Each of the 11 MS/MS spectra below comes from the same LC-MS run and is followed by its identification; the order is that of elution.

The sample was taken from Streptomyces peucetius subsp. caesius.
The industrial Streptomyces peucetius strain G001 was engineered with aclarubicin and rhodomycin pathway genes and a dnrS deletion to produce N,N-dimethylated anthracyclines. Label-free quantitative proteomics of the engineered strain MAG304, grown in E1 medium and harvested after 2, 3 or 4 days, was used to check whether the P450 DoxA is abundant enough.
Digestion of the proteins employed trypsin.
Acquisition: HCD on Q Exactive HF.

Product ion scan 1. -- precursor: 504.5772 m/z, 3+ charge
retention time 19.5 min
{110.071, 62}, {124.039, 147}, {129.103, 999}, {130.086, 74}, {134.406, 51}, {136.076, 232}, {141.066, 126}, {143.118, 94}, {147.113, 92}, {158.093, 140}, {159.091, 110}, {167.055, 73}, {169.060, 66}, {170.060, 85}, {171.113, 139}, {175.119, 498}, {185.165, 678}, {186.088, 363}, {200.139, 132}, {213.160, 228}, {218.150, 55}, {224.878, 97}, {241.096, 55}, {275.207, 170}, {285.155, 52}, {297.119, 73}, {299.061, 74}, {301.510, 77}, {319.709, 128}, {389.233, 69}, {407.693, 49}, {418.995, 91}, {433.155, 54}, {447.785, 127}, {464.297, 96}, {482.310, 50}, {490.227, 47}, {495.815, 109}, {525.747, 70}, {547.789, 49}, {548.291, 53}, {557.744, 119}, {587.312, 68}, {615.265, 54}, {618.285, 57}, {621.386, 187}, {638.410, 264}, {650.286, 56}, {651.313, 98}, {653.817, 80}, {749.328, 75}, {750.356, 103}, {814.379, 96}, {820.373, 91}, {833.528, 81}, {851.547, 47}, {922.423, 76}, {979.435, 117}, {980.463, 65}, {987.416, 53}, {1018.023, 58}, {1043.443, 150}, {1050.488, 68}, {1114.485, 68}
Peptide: IVANAGGDYM(ox)GGDKK 99%
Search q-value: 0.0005; Residues whose order the peaks leave open: I1-V2, A3-N4, G6-D8, M10-D13
Fragment assignments:
y1-H2O	129.10
y1-NH3	130.09
imm Y	136.08
y1	147.11
a2	185.17
int AGG	186.09
b2	213.16
y2	275.21
int VAN	285.16
y7²⁺	407.69
y11-CH4SO²⁺	525.75
y11²⁺	557.74
y6-CH4SO	587.31
y13-CH4SO²⁺	618.29
y13²⁺	650.29
y6	651.31
y7	814.38
y9-CH4SO	922.42
y10	1043.44
y11-CH4SO	1050.49
y11	1114.49

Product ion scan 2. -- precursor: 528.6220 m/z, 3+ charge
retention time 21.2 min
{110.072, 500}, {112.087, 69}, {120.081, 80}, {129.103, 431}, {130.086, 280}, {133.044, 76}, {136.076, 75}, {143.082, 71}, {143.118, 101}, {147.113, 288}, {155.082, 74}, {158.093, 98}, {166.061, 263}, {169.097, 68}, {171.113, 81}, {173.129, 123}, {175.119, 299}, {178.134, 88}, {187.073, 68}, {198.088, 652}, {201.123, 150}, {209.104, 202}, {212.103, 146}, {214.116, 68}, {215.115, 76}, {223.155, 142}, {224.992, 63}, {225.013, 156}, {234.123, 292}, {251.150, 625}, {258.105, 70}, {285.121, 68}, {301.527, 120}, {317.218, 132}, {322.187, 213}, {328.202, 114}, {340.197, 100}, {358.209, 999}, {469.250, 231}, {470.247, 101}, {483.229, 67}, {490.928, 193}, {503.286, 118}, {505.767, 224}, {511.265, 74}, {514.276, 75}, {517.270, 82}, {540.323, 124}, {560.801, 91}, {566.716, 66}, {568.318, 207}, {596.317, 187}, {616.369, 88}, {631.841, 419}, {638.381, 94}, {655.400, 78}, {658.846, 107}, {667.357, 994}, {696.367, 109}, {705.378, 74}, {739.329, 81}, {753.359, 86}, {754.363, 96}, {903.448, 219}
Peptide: LHAAAAAAHDRLPGGR 90%
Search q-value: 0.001; Residues whose order the peaks leave open: A6-D10, R11-G15
Fragment assignments:
imm H	110.07
imm R-NH3	112.09
y1-NH3	158.09
y1	175.12
int PGG	212.10
y2-NH3	215.12
a2	223.16
b2	251.15
b3	322.19
y6²⁺	328.20
y15³⁺	490.93
y11²⁺	560.80
y12²⁺	596.32
y13²⁺	631.84
y6-NH3	638.38
y6	655.40
y14-NH3²⁺	658.85
y14²⁺	667.36
b15-H2O²⁺	696.37
b15²⁺	705.38

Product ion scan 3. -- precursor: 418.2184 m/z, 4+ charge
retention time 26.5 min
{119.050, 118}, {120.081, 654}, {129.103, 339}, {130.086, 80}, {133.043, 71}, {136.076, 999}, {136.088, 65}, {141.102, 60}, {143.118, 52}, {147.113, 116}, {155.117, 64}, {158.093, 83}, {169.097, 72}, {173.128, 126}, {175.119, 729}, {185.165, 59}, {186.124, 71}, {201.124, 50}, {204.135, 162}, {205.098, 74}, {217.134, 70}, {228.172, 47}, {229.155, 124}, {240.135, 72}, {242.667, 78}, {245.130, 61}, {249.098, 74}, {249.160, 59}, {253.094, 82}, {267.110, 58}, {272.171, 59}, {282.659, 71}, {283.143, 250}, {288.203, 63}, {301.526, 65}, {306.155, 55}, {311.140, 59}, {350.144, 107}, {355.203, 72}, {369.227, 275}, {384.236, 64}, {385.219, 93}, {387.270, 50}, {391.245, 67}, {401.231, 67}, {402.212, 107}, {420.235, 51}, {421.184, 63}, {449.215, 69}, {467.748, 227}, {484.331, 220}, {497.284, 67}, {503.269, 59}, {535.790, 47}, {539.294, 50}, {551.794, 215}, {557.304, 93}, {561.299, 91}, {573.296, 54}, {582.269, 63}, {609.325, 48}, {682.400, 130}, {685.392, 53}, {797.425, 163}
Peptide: YFGSIPAHDGKQPPR 95%
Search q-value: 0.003; Residues whose order the peaks leave open: Y1-F2, G3-I5, G10-K11
Fragment assignments:
imm F	120.08
imm Y	136.08
int PA-CO	141.10
y1-NH3	158.09
int PA	169.10
int SI-CO	173.13
y1	175.12
int GK	186.12
int SI	201.12
int FG	205.10
int HD	253.09
y2	272.17
a2	283.14
int PAH	306.16
b2	311.14
y3	369.23
int PAHD	421.18
y8²⁺	467.75
y4	497.28
y9²⁺	503.27
y10²⁺	551.79
y6	682.40
y7	797.43

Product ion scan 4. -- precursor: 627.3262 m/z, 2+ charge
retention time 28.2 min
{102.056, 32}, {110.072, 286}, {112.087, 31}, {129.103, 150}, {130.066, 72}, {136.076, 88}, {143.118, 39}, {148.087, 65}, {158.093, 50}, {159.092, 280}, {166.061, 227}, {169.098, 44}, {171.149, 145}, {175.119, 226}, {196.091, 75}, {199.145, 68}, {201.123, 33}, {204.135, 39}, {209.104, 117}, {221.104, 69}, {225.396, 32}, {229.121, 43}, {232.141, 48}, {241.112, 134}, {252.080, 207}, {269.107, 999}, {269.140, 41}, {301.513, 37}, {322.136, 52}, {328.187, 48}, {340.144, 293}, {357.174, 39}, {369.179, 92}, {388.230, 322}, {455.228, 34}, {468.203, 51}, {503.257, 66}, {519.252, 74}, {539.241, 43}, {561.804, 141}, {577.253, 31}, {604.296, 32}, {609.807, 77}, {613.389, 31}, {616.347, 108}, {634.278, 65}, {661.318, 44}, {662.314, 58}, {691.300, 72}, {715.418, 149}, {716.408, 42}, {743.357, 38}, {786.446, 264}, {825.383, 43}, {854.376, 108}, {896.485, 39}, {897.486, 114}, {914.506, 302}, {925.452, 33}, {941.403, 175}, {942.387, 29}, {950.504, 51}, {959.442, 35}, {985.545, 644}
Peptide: MHAQAVIDAAAR 99%
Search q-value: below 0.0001; Residues whose order the peaks leave open: none
Fragment assignments:
imm H	110.07
imm R-NH3	112.09
y1-NH3	158.09
y1	175.12
int ID-CO	201.12
int HA	209.10
int ID	229.12
a2	241.11
b2	269.11
b3-H2O	322.14
int VID	328.19
b3	340.14
y4	388.23
b4	468.20
y5	503.26
b5	539.24
y11²⁺	561.80
y6	616.35
y8	786.45
y9-NH3	897.49
y9	914.51
y10	985.55

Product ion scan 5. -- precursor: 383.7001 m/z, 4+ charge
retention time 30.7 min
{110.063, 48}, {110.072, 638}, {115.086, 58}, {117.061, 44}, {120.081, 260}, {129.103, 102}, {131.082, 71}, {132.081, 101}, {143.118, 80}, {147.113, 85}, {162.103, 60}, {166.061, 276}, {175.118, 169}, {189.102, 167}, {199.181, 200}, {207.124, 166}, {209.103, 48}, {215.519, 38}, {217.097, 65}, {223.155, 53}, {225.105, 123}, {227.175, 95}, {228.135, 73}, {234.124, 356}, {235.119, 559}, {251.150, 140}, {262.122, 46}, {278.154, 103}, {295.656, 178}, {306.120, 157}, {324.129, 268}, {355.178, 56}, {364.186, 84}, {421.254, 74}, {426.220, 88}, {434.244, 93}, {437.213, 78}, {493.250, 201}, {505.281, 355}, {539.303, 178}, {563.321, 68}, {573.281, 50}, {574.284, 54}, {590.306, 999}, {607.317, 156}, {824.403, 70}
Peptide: TGLLHADPHPGNFR 90%
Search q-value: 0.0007; Residues whose order the peaks leave open: T1-D7, G11-F13
Fragment assignments:
imm H	110.07
imm F	120.08
a2	131.08
y1	175.12
y5²⁺	295.66
int HAD	324.13
y6²⁺	364.19
int GLLH	421.25
int LHAD	437.21
y4	493.25
y5-NH3	573.28
y5	590.31
y7	824.40

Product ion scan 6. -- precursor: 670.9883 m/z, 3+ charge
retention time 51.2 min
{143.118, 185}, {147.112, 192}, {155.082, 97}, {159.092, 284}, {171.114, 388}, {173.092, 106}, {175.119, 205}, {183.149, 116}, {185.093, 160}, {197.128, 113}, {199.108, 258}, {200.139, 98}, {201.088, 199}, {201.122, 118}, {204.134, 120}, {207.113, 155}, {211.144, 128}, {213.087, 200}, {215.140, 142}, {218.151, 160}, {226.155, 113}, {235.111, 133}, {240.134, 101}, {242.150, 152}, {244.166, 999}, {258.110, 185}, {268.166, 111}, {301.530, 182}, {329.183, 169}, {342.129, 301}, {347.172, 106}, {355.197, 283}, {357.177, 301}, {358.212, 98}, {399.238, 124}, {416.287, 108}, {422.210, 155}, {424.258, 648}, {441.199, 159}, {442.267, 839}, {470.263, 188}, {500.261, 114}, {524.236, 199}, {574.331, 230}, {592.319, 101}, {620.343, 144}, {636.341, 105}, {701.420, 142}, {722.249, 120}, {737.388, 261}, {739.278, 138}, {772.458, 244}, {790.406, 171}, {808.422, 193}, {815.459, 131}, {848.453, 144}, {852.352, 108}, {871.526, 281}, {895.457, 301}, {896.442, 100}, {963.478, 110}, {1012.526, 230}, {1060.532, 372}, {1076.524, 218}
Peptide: AYM(ox)DAGNLVPDEVTIGMAK 90%
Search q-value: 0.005; Residues whose order the peaks leave open: A1-Y2, M3-N7, E12-V13, T14-M17
Fragment assignments:
y1	147.11
y2-H2O	200.14
y2-NH3	201.12
a2	207.11
y2	218.15
b2	235.11
y6	620.34
b7-NH3	722.25
b7	739.28
y8	848.45
b8	852.35
y9	963.48
y10	1060.53
Probable second peptide in the scan: IGAEVVAGDILVGK (2+, m/z 670.89): b2 171.11, y2 204.13, b3 242.15, y4 416.29, b5 470.26, y7 701.42, y8 772.46, y9 871.53

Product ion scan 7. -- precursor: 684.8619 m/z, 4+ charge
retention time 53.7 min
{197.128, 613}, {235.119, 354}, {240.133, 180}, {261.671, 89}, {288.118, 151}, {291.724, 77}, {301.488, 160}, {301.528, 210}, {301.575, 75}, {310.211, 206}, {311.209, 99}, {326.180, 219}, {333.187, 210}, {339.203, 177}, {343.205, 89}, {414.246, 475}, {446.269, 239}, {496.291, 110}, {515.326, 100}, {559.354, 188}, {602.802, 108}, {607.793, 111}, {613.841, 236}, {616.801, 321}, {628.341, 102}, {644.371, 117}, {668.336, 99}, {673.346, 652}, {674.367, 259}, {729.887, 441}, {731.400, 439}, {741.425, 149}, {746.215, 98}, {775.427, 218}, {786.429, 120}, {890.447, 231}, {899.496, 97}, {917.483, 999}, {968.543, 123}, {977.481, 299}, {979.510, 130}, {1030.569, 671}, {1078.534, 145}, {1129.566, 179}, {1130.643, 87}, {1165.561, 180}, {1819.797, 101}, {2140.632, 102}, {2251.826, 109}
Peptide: PHSSEGRPTPSVLLLSTSDTDLLSAR 90%
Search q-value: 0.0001; Residues whose order the peaks leave open: P1-H2, S3-V12, T20-D21, S24-R26
Fragment assignments:
b2	235.12
y3	333.19
y4	446.27
y5	559.35
b12-H2O²⁺	607.79
b12²⁺	616.80
b13²⁺	673.35
b14²⁺	729.89
y7	775.43
b15²⁺	786.43
y8	890.45
y9	977.48
y10	1078.53
y11	1165.56
Probable second peptide in the scan: AAPVLWSEQVLR (2+, m/z 684.89): b3 240.13, b4 339.20, y4 515.33, y5 644.37, y6 731.40, y7 917.48, y8 1030.57

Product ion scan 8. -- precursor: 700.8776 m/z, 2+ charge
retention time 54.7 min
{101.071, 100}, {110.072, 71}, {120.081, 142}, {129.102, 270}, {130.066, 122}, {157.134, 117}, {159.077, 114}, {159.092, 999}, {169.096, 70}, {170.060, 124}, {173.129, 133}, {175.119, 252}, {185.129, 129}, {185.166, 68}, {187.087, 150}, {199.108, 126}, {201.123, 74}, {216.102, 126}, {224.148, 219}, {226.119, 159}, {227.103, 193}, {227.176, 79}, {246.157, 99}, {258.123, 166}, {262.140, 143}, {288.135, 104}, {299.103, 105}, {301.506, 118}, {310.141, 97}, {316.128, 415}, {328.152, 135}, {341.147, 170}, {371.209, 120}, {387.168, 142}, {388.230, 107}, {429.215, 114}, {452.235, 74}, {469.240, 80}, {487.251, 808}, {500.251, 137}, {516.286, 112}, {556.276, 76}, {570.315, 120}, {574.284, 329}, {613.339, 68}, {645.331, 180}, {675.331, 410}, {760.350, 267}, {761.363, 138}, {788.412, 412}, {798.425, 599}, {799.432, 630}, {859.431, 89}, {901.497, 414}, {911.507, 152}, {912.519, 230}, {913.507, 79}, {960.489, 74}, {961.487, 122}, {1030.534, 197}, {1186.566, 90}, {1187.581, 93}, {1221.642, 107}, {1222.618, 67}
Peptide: LAWELLTSPQDK 99%
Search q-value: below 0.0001; Residues whose order the peaks leave open: L1-A2, P9-Q10, D11-K12
Fragment assignments:
imm Q	101.07
y1-H2O	129.10
a2	157.13
imm W	159.09
b2	185.13
y2	262.14
int PQD	341.15
b3	371.21
int AWE	387.17
int WEL	429.22
y4-H2O	469.24
y4	487.25
b4	500.25
y5-H2O	556.28
y5	574.28
b5	613.34
y6	675.33
y7	788.41
y8	901.50
y9	1030.53

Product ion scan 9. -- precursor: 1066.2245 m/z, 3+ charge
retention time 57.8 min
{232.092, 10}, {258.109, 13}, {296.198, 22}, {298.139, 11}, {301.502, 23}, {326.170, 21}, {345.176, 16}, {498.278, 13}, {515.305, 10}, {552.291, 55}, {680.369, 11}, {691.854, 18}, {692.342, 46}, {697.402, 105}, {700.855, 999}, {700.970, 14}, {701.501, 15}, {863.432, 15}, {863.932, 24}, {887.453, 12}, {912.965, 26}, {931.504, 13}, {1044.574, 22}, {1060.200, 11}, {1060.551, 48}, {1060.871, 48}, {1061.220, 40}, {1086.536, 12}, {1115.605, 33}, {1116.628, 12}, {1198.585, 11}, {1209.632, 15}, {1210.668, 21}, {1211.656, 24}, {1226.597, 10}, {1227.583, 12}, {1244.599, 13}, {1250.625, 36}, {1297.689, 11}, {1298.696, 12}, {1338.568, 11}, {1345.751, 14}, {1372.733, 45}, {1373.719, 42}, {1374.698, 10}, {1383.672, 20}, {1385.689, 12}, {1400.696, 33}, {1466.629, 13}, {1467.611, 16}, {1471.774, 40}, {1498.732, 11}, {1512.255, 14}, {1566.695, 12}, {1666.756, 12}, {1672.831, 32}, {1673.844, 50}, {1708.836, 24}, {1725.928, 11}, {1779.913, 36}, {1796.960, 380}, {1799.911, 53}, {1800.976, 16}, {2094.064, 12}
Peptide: RVVLNDFSLAQEVPLDPAEAQAGFNPSRR 90%
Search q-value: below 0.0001; Residues whose order the peaks leave open: R1-D6, F7-S8, Q11-E12, P14-D16, P17-E19, A20-N25, P26-R29
Fragment assignments:
int QE	258.11
int PAE	298.14
int EVP	326.17
y4-NH3	498.28
y4	515.31
y10²⁺	552.29
b6-NH3	680.37
y13-H2O²⁺	691.85
y13-NH3²⁺	692.34
b6	697.40
y13²⁺	700.86
y16²⁺	863.43
y16²⁺ 13C	863.93
y8-NH3	887.45
y17²⁺	912.97
b8	931.50
b9	1044.57
parent-H2O³⁺	1060.20
parent-NH3³⁺	1060.55
y10-NH3	1086.54
b10	1115.61
y23²⁺	1250.63
b12	1372.73
y13-NH3	1383.67
y13	1400.70
b13	1471.77
y14-NH3	1498.73
y28-NH3²⁺	1512.26
y16-NH3	1708.84
b16-NH3	1779.91
b16	1796.96
b19	2094.06

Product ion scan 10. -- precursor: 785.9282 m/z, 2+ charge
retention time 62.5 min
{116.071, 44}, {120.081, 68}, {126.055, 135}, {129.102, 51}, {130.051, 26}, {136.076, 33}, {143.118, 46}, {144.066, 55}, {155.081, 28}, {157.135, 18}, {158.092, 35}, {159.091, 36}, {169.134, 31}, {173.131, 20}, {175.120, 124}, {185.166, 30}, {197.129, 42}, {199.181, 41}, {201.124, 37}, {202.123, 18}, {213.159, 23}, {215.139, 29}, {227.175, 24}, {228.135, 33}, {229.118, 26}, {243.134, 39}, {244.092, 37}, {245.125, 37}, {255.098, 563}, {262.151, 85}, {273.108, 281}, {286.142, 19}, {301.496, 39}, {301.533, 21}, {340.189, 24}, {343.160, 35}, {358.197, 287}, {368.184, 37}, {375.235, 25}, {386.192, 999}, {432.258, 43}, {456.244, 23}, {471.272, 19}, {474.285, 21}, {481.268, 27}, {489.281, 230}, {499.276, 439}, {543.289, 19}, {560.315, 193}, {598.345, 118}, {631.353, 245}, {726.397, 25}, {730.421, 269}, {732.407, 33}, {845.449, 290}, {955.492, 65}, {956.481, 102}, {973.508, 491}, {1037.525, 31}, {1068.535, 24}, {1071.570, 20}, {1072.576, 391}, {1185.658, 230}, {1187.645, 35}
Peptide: (ac)-TEILVQDVAAGGISR 99%
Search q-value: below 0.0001; Residues whose order the peaks leave open: none
Fragment assignments:
a1	116.07
b1	144.07
y1-NH3	158.09
int IS-CO	173.13
y1	175.12
int LV-CO	185.17
int IL-CO	199.18
int IS	201.12
int LV	213.16
int EI-CO	215.14
int IL	227.18
int VQ	228.14
int EI	243.13
int QD	244.09
y2-NH3	245.13
b2-H2O	255.10
y2	262.15
b2	273.11
int DVA	286.14
int VQD	343.16
a3	358.20
b3-H2O	368.18
y3	375.24
b3	386.19
y4	432.26
int LVQD	456.24
y5-H2O	471.27
b4-H2O	481.27
y5	489.28
b4	499.28
y6-NH3	543.29
y6	560.32
b5	598.35
y7	631.35
b6	726.40
y8	730.42
y9	845.45
y10-H2O	955.49
y10-NH3	956.48
y10	973.51
y11	1072.58
y12	1185.66

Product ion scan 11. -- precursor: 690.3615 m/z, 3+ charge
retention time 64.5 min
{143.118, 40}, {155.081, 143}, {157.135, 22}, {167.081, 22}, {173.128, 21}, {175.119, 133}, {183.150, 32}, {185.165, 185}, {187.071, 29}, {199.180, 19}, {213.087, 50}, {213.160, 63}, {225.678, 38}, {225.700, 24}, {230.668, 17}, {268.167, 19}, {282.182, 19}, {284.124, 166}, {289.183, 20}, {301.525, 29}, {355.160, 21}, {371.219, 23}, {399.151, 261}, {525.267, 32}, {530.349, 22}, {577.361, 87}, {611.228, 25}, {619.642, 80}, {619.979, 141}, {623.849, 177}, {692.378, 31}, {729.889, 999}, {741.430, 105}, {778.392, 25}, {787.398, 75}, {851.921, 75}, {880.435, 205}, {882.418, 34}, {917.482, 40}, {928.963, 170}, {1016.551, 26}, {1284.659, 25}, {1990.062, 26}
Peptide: VLPGEDPDAAAVLEDVFRR 99%
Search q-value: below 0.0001; Residues whose order the peaks leave open: V1-L2, P7-D8, A9-E14, V16-R18
Fragment assignments:
int PG	155.08
y1	175.12
a2	185.17
int GE	187.07
int DP	213.09
b2	213.16
int LPG	268.17
int PGE	284.12
y4²⁺	289.18
int PDAA	355.16
int PGED	399.15
int PDAAAV	525.27
y4	577.36
int PGEDPD	611.23
y17³⁺	619.64
y17³⁺ 13C	619.98
y11²⁺	623.85
y5	692.38
y13²⁺	729.89
y14-H2O²⁺	778.39
y14²⁺	787.40
y15²⁺	851.92
y16²⁺	880.44
y7-NH3	917.48
y17²⁺	928.96
y8-NH3	1016.55